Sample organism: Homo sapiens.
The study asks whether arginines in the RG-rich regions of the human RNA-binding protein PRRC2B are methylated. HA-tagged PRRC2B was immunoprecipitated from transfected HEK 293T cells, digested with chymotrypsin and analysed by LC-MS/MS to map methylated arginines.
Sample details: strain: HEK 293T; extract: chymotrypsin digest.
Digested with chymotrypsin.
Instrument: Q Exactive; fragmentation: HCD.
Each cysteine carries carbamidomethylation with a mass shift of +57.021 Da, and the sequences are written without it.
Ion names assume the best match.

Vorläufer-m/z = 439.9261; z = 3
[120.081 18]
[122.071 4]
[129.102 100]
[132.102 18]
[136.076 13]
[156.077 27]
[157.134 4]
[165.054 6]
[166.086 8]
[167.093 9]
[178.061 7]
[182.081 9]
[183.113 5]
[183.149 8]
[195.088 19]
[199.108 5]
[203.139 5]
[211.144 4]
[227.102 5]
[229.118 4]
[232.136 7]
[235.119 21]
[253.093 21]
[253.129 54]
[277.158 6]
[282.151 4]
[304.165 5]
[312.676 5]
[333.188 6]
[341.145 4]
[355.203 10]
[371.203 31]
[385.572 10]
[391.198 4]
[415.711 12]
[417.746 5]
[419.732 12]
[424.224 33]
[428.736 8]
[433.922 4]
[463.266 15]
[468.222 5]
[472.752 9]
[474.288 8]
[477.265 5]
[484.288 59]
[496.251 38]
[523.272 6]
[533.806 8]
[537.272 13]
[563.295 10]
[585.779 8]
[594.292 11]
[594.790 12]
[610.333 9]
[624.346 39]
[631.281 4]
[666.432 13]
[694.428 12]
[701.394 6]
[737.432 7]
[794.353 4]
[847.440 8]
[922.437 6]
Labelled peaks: y1 (182.081) | y4 (496.251) | y5 (624.346) | y5++ (312.676) | y6 (737.432) | y7++ (417.746) | y8++ (474.288) | b3 (371.203) | b4 (484.288) | b6 (694.428) | y5-NH3++ (304.165) | b2-NH3++ (120.081) | a6 (666.432) | prec-H2O+++ (433.922) | imm. Y (136.076)
Shortlist:
- RVDLPIKSARY 99%
Formula: C59H100N18O16; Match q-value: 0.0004; Measured neutral mass: 1316.756 Da; Residues whose order the peaks leave open: R1-D3, S8-R10